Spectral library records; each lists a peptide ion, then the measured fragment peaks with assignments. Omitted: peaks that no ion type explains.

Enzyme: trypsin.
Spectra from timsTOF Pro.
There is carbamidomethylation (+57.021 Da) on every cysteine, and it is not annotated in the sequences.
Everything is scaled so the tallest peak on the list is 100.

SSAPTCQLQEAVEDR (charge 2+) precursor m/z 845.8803
228.0962 5 b3-H2O+
290.1514 9 y2+
419.1920 7 y3+
444.1989 5 b5+
487.1911 5 int PTCQ
589.2897 5 y5+
674.8175 5 y11++
714.2902 5 b7-H2O+
718.3302 7 y6+
723.3326 100 y12++
750.3392 6 y13-NH3++
758.8669 11 y13++
828.3453 5 b8-NH3+
836.8729 16 precursor-H2O++
959.4732 11 y8+
960.4738 13 y8+ M+1
973.4321 6 b9+
1084.4750 6 b10-H2O+
1247.5504 8 y10+
P(correct): 99%